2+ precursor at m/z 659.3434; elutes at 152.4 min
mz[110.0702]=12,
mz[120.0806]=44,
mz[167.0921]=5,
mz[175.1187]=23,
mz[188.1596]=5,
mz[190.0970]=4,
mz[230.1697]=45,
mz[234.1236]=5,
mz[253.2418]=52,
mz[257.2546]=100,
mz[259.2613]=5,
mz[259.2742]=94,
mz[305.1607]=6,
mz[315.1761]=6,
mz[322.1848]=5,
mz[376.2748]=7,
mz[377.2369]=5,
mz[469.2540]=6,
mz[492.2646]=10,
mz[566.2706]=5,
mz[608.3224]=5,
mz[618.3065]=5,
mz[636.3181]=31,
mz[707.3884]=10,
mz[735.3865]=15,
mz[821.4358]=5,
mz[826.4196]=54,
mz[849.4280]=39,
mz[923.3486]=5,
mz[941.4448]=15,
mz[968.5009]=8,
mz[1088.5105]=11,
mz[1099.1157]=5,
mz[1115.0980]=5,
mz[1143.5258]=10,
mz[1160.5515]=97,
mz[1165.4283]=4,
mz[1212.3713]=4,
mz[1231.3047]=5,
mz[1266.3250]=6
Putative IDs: {"[TMT6plex]-FDGSVNFFR": "99%"}
Modifications: a TMT 6/10/11-plex tag on the N-terminus | Intensity explained: 42% | Bonds covered: 7 of 8 | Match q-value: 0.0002 | Precursor neutral mass: 1316.672 Da
Fragment annotation:
mz[110.0702]=12 n/a,
mz[120.0806]=44 immonium F,
mz[167.0921]=5 n/a,
mz[175.1187]=23 y1,
mz[188.1596]=5 n/a,
mz[190.0970]=4 n/a,
mz[230.1697]=45 intact tag,
mz[234.1236]=5 n/a,
mz[253.2418]=52 n/a,
mz[257.2546]=100 n/a,
mz[259.2613]=5 n/a,
mz[259.2742]=94 n/a,
mz[305.1607]=6 y2-NH3,
mz[315.1761]=6 n/a,
mz[322.1848]=5 y2,
mz[376.2748]=7 n/a,
mz[377.2369]=5 b1,
mz[469.2540]=6 y3,
mz[492.2646]=10 b2,
mz[566.2706]=5 y4-NH3,
mz[608.3224]=5 a4,
mz[618.3065]=5 b4-H2O,
mz[636.3181]=31 b4,
mz[707.3884]=10 a5,
mz[735.3865]=15 b5,
mz[821.4358]=5 a6,
mz[826.4196]=54 y7,
mz[849.4280]=39 b6,
mz[923.3486]=5 n/a,
mz[941.4448]=15 y8,
mz[968.5009]=8 n/a,
mz[1088.5105]=11 n/a,
mz[1099.1157]=5 n/a,
mz[1115.0980]=5 n/a,
mz[1143.5258]=10 n/a,
mz[1160.5515]=97 n/a,
mz[1165.4283]=4 n/a,
mz[1212.3713]=4 n/a,
mz[1231.3047]=5 n/a,
mz[1266.3250]=6 n/a

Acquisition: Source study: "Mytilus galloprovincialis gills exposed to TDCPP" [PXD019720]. The analysed material came from Mytilus galloprovincialis. Conditions of this sample: run type: fraction series; material: gills; mixed conditions: control, solvent control (acetone) and TDCPP 10 µg/L at 7 and 28 days; extract: high pH reversed-phase peptide fraction; fraction: fraction 7. Protease: trypsin. Instrument for these spectra: LTQ Orbitrap Elite.